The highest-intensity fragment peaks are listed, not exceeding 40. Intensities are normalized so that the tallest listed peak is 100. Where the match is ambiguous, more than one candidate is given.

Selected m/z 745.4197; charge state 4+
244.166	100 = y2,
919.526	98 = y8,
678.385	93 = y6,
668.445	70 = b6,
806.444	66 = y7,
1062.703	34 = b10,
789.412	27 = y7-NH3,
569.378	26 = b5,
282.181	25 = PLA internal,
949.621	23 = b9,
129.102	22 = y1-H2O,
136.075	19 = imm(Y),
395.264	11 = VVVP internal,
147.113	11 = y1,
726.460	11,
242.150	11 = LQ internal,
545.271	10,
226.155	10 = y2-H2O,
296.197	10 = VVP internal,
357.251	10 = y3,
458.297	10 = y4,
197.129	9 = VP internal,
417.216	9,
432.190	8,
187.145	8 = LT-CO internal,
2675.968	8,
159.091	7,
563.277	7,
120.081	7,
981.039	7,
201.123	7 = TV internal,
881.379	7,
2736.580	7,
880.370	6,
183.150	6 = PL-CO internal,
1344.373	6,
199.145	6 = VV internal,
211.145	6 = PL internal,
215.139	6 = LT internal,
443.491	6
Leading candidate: RLTVVVPLAIPHMTSENTVLQGYTIPK as its M+1 isotope
Confidence: 75%
Close rivals: RLTVVVPLAIPHMTSEN(+0.98)TVLQGYTIPK [10%]
Species: Homo sapiens | Precursor neutral mass: 2977.650 Da (M+1 peak)

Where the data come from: Derived from Homo sapiens. The method of fragmentation was HCD.